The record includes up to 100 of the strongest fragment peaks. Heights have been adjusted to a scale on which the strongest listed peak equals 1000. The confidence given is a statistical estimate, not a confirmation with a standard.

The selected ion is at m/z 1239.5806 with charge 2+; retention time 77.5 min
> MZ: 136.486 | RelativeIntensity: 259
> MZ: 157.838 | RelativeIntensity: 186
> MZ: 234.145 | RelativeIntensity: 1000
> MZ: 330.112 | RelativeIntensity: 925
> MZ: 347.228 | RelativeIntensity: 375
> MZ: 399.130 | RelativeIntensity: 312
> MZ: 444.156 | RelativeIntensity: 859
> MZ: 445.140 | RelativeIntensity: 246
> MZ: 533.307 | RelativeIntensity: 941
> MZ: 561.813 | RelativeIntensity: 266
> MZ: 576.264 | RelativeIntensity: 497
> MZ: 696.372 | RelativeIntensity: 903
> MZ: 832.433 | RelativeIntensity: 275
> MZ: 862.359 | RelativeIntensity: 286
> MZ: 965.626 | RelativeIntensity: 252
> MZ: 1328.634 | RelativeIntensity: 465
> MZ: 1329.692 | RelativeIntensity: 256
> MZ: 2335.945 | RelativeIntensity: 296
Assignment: EAM[Oxidation]NPYSLDIFEDQLYWISK
Certainty: probable, 90%
Not ruled out: nothing close
Mods: oxidation on M3
Molecular formula: C114H164N24O36S
Error: +0.2 ppm
Cleavages seen: 4 of 19
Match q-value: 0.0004
Protein: Low-density lipoprotein receptor-related protein 2 (LRP2, P98164)
Protein positions: 4270-4289
Neutral mass: 2477.147 Da
Residues the ladder does not order: E1-L15, S19-K20
Annotation:
234.15 → y2
533.31 → y4
330.11 → b3-H2O
696.37 → y5
444.16 → b4-H2O
576.26 → PYSLD internal
347.23 → y3
445.14 → b4-NH3

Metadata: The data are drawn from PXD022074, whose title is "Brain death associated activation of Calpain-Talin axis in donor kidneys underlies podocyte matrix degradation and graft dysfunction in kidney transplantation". Sample organism: Homo sapiens. Digestion: trypsin. Source instrument: Q Exactive HF.